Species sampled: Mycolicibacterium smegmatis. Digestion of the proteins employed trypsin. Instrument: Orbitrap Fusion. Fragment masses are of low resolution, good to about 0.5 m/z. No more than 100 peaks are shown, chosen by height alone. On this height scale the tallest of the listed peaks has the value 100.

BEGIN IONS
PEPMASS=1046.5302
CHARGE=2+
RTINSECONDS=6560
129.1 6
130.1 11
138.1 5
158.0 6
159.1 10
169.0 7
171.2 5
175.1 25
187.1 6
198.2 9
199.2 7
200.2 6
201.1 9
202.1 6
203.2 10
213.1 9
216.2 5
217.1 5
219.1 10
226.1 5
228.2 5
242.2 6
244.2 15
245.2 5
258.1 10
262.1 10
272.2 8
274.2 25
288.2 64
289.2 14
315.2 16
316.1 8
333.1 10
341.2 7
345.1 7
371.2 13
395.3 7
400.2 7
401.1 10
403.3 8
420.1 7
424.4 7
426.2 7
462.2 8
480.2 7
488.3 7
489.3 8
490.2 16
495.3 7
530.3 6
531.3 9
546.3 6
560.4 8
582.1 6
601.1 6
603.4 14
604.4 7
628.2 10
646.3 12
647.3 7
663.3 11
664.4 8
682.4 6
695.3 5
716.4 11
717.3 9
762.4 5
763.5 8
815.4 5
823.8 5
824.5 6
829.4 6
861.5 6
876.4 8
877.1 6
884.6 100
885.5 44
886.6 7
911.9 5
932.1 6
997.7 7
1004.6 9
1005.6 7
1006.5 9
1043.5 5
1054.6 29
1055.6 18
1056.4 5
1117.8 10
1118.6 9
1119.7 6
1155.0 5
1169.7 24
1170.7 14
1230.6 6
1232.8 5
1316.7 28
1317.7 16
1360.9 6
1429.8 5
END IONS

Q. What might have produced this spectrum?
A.
#1 GWAM[Oxidation]NSLFDGIPALLSDLR (prob. 0.99)

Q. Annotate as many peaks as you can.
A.
* 158.0 = y1-NH3
* 159.1 = immonium W
* 175.1 = y1
* 216.2 = a2
* 226.1 = b2-H2O
* 244.2 = b2
* 288.2 = y2
* 315.2 = b3
* 403.3 = y3
* 462.2 = b4
* 490.2 = y4
* 603.4 = y5
* 604.4 = y5 13C
* 646.3 = b6-NH3
* 663.3 = b6
* 716.4 = y6
* 884.6 = y8
* 885.5 = y8 13C
* 997.7 = y9
* 1054.6 = y10
* 1055.6 = y10 13C
* 1169.7 = y11
* 1170.7 = y11 13C
* 1316.7 = y12
* 1317.7 = y12 13C
* 1429.8 = y13

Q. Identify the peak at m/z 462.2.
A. m/z 462.2: b4, the first 4 residues (GWAM), charge 1+.